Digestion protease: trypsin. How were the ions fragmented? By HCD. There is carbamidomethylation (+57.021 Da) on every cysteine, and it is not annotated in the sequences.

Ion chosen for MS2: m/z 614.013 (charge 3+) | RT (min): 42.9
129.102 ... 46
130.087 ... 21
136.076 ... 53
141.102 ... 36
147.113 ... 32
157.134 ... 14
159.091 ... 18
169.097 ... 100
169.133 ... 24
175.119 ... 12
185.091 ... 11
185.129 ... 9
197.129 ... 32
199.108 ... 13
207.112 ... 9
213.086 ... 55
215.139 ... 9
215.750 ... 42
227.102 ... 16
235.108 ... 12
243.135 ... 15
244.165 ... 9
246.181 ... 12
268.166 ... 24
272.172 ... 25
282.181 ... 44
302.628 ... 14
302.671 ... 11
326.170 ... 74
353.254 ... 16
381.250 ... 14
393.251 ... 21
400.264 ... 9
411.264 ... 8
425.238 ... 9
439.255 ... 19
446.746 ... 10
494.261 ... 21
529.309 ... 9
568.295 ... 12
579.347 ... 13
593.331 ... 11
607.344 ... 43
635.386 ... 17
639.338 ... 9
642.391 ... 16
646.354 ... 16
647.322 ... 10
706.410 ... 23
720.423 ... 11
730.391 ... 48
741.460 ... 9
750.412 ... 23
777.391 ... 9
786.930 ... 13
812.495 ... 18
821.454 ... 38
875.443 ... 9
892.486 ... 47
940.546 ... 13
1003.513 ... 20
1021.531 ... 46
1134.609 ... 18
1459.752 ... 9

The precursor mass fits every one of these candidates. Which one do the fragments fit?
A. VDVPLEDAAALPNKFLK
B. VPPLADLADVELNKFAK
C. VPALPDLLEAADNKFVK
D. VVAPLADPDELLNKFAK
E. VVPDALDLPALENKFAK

Answer: C
The matched b and y ions number 1 for A, 8 for B, 18 for C, 3 for D and 4 for E.

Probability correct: 0.99
Interpreted peaks:
y1-H2O: 129.102
y1-NH3: 130.087
y1: 147.113
a2: 169.133
b2: 197.129
y2: 246.181
b3: 268.166
PAL internal: 282.181
LPD internal: 326.170
a4: 353.254
b4: 381.250
y3: 393.251
LPDL internal: 439.255
y8^2: 446.746
PALPD internal: 494.261
PDLLE internal: 568.295
b6: 593.331
PALPDL internal: 607.344
y5: 635.386
PDLLEA internal: 639.338
b7: 706.410
y13^2: 730.391
y6: 750.412
y14^2: 786.930
y7: 821.454
y8: 892.486
y9-H2O: 1003.513
y9: 1021.531
y10: 1134.609
y13: 1459.752